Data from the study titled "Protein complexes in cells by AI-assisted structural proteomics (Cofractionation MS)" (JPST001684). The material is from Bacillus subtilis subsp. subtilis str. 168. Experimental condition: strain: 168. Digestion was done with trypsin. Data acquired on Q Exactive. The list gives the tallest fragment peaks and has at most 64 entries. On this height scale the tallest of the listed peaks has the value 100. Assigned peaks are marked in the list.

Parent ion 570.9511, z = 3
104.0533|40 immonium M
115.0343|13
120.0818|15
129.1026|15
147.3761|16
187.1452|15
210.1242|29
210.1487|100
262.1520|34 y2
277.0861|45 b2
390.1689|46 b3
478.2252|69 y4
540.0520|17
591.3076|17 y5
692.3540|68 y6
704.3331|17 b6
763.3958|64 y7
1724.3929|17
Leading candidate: M[+15.9949]EILNSMLATLSESR
Assignment confidence: almost certain, 99%
Next best: nothing close
Modifications: oxidation on M1
Theoretical neutral mass: 1709.8328 Da
Error: -0.8 ppm
Matched intensity: 63%
Backbone bonds with an ion: 8 of 14
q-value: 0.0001
Protein: Polyribonucleotide nucleotidyltransferase (pnp, P50849)
Location: 532-546
Order not fixed by the main ion series: M1-E2, L4-S6, M7-L8, S12-E13, S14-R15